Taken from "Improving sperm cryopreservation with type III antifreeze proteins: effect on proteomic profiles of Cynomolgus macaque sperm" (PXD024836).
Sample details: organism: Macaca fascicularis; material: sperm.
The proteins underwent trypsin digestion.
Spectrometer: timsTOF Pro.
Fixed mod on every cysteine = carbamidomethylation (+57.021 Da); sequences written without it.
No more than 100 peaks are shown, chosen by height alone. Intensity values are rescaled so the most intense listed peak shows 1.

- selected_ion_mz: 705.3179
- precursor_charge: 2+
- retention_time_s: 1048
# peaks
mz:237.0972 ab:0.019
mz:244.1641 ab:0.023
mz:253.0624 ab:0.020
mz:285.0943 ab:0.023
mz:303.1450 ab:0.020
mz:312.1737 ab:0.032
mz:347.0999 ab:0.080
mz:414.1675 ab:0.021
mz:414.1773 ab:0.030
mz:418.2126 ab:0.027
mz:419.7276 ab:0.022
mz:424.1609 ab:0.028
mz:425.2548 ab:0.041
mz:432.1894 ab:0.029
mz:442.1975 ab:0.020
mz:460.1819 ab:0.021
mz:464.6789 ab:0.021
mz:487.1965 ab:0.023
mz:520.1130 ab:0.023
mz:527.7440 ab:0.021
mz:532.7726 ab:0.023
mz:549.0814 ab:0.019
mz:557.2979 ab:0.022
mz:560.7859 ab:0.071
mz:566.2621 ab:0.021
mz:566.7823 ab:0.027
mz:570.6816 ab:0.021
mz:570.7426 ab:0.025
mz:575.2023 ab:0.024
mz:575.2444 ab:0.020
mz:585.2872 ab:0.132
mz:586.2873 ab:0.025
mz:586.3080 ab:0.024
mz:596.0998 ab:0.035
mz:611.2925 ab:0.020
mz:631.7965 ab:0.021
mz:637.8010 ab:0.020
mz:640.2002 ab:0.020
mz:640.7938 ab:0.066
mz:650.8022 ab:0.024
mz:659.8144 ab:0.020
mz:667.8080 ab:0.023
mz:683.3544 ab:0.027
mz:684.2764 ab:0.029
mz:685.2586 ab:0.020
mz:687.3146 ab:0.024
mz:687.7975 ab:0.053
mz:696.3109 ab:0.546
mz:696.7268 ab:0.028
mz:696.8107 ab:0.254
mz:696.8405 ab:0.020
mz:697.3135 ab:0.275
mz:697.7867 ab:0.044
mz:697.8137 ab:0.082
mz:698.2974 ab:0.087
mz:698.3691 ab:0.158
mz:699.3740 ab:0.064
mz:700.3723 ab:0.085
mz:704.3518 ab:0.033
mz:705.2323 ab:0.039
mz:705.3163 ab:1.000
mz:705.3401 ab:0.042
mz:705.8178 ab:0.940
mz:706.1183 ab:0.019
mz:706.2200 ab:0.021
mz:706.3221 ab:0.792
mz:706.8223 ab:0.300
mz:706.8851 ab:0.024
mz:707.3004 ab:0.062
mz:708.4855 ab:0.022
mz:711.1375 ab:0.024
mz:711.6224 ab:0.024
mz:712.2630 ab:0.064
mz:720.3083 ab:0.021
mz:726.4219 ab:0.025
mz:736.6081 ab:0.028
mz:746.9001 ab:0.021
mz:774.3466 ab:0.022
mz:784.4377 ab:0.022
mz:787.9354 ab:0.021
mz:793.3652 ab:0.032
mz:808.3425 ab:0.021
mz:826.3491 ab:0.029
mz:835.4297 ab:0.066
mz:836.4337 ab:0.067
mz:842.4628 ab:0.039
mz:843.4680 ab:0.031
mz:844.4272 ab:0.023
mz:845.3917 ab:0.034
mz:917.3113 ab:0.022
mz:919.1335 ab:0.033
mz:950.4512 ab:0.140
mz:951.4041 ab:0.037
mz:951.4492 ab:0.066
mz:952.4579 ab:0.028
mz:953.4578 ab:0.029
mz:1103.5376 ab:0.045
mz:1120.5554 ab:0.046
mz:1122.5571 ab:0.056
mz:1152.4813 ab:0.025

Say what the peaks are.
312.1737 is y2, 347.0999 is b3, 418.2126 is y6++, 425.2548 is y3, 432.1894 is a4, 460.1819 is b4, 560.7859 is y9++, 575.2023 is b5, 585.2872 is y4, 586.2873 is y4 iso1, 631.7965 is y10-H2O++, 640.7938 is y10++, 696.3109 is prec-H2O++, 696.8107 is prec-H2O++ iso1, 697.3135 is prec-H2O++ iso2, 697.8137 is prec-H2O++ iso3, 698.3691 is y5, 699.3740 is y5 iso1, 705.3163 is prec++, 705.8178 is prec++ iso1, 706.3221 is prec++ iso2, 706.8223 is prec++ iso3, 712.2630 is b6, 835.4297 is y6, 836.4337 is y6 iso1, 950.4512 is y7, 951.4492 is y7 iso1, 952.4579 is y7 iso2, 953.4578 is y7 iso3, 1103.5376 is y9-NH3, 1120.5554 is y9

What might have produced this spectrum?
ECGIDHICIHR, very high, 99%